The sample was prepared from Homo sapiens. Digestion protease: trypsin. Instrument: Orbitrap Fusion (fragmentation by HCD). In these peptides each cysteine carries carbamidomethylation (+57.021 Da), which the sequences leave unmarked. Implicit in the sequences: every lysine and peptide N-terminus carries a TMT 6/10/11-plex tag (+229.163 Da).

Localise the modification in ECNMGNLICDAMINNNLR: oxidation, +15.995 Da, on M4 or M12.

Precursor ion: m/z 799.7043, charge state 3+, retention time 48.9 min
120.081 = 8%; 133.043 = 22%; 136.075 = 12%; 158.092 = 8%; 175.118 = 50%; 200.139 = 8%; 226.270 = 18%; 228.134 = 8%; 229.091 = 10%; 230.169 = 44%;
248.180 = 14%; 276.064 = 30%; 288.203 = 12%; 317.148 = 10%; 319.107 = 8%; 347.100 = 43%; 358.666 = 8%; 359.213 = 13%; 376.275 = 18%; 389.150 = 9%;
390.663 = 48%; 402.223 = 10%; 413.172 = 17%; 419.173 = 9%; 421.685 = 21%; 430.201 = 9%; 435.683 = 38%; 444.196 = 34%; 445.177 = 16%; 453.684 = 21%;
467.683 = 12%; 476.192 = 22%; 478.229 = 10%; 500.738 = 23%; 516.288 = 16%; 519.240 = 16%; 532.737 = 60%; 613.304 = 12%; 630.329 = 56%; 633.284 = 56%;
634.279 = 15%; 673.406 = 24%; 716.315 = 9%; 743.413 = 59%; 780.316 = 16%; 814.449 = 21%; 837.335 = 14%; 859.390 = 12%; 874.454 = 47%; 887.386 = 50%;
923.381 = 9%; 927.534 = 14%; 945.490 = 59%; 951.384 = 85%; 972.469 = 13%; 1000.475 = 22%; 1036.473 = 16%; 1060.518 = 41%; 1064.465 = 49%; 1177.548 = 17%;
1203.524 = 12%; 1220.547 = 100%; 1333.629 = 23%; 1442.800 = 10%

With the modification on M4 there is a fit to y8 at 945.490, b6 at 951.384 and y10 at 1220.547; with it on M12 there is not. The modification lies on M4, hence ECNM(+15.99)GNLICDAMINNNLR.

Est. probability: 99%
Labelled peaks: 133.043 [imm C(cam)]; 158.092 [y1-NH3]; 175.118 [y1]; 200.139 [internal-NL-CO]; 228.134 [internal-NL]; 229.091 [internal-NN]; 230.169 [whole tag]; 276.064 [internal-CD]; 288.203 [y2]; 319.107 [internal-NM(+15.99)G]; 347.100 [internal-CDA]; 359.213 [b1]; 389.150 [internal-ICD]; 516.288 [y4]; 519.240 [b2]; 613.304 [y5-NH3]; 630.329 [y5]; 633.284 [b3]; 743.413 [y6]; 780.316 [b4]; 837.335 [b5]; 874.454 [y7]; 887.386 [b6-CH4SO]; 945.490 [y8]; 951.384 [b6]; 1000.475 [b7-CH4SO]; 1036.473 [a7]; 1060.518 [y9]; 1064.465 [b7]; 1177.548 [b8]; 1203.524 [y10-NH3]; 1220.547 [y10]; 1333.629 [y11]